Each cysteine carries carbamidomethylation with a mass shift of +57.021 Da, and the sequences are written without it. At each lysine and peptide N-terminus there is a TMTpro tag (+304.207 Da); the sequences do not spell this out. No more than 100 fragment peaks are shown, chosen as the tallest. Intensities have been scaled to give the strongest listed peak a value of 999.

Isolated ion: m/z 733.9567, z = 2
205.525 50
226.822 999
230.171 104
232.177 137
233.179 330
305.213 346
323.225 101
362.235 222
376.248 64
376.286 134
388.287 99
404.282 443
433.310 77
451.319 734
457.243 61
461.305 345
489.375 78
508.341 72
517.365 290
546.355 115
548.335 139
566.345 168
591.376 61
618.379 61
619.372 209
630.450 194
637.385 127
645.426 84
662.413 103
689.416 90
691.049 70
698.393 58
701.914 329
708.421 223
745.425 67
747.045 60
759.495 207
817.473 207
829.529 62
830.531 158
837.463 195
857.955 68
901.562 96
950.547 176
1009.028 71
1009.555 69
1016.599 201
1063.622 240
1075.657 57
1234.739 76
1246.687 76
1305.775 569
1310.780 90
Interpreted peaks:
- 451.319: y1 +K
- 566.345: y2 +D
- 637.385: y3 +A
- 708.421: y4 +A
- 837.463: y5 +E
- 950.547: y6 +L
- 1063.622: y7 +L
- 404.282: b1 +V
- 517.365: b2 +L
- 630.450: b3 +L
- 759.495: b4 +E
- 830.531: b5 +A
- 901.562: b6 +A
- 1016.599: b7 +D
- 433.310: y1-H2O
- 548.335: y2-H2O
- 619.372: y3-H2O
- 376.286: a1
- 489.375: a2
- 305.213: whole tag
Likeliest peptide: VLLEAADK
How sure: near certain
Elemental formula: C54[13C]14H117N11[15N]4O19
Monoisotopic mass: 1465.9001 Da
Precursor mass error: -0.9 ppm
Bonds covered: 7 of 7

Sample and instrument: enzyme=trypsin. Data were collected on Orbitrap Fusion Lumos.